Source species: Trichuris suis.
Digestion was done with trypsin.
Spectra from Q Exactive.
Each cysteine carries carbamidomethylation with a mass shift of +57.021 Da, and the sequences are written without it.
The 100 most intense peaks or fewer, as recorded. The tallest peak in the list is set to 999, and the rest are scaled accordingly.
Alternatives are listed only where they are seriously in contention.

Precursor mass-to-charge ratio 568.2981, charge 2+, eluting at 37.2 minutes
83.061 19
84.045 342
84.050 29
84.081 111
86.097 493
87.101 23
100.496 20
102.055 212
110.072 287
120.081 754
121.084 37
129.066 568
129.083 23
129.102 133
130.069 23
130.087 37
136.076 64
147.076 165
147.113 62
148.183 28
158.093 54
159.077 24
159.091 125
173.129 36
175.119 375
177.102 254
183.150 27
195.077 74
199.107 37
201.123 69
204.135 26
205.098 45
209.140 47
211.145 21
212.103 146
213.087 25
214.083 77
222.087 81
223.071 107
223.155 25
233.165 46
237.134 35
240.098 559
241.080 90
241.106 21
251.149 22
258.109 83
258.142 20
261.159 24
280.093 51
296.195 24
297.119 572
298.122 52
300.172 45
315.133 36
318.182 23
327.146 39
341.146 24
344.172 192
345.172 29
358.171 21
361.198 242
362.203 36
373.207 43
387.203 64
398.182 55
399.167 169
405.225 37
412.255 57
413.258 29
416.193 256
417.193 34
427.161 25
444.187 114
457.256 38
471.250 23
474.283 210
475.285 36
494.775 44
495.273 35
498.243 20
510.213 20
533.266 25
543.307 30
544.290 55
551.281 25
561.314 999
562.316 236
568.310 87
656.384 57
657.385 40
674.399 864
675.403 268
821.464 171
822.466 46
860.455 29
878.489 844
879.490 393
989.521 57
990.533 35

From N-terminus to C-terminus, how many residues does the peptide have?
Peptide length = 9 residues.

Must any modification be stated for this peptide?
Negative.

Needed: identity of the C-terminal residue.
Arginine (R)

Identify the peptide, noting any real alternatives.
EQGFLSLWR - very high

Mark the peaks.
84.045,imm(E-H2O)
86.097,imm(L/I)
87.101,imm(L/I) isotope
102.055,a1
120.081,imm(F)
121.084,imm(F) isotope
158.093,y1-NH3
159.091,imm(W)
173.129,int. LS-CO
175.119,y1
177.102,int. GF-CO
201.123,int. LS
205.098,int. GF
233.165,int. FL-CO
240.098,b2-H2O
241.080,b2-NH3
258.109,b2
261.159,int. FL
297.119,b3-H2O
298.122,b3-H2O isotope
300.172,int. LW
315.133,b3
318.182,int. GFL
344.172,y2-NH3
345.172,y2-NH3 isotope
361.198,y2
362.203,y2 isotope
387.203,int. SLW
444.187,b4-H2O
457.256,y3-NH3
474.283,y3
475.285,y3 isotope
494.775,y8-H2O^2+
495.273,y8-H2O^2+ isotope
543.307,y4-H2O
544.290,y4-NH3
561.314,y4
562.316,y4 isotope
656.384,y5-H2O
657.385,y5-H2O isotope
674.399,y5
675.403,y5 isotope
821.464,y6
822.466,y6 isotope
878.489,y7
879.490,y7 isotope
989.521,y8-NH3
990.533,y8-NH3 isotope

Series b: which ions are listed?
b2 and b3.

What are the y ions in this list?
y1, y2, y3, y4, y5, y6 and y7.

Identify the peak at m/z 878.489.
mz=878.489; ion=y7; description=the last 7 residues (GFLSLWR), charge 1+